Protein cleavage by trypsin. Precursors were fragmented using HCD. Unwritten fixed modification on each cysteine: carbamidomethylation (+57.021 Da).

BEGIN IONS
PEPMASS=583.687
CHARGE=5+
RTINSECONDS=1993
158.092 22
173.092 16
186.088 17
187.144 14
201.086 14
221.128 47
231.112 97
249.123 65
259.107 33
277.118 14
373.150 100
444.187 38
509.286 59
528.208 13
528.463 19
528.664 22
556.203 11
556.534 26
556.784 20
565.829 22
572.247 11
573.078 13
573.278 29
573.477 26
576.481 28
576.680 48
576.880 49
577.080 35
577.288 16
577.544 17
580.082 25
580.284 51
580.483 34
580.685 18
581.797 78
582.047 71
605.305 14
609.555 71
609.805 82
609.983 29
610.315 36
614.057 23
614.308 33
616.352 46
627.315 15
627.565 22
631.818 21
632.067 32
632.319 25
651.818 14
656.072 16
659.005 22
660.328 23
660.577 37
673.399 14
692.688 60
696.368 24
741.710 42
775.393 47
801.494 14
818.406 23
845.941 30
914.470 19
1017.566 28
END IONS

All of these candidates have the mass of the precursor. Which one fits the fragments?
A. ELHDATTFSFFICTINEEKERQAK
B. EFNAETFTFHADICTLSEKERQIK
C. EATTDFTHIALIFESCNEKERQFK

EFNAETFTFHADICTLSEKERQIK, labeled B.

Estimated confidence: high, 99%
Ion assignments: 249.12 is a2 | 259.11 is b2-H2O | 277.12 is b2 | 373.15 is b3-H2O | 444.19 is b4-H2O | 509.29 is y8^2+ | 528.46 is y22^5+ | 528.66 is y22^5+ isotope | 565.83 is y9^2+ | 580.08 is precursor-H2O^5+ | 580.28 is precursor-NH3^5+ | 580.48 is precursor-NH3^5+ isotope | 580.69 is precursor-NH3^5+ 2nd isotope | 609.98 is y15^3+ | 610.32 is y15^3+ isotope | 616.35 is y10^2+ | 659.01 is y16^3+ | 673.40 is y5 | 692.69 is y17^3+ | 696.37 is y11^2+ | 741.71 is y18^3+ | 775.39 is y19^3+ | 801.49 is y6 | 818.41 is y20^3+ | 845.94 is y14^2+ | 914.47 is y15^2+ | 1017.57 is y8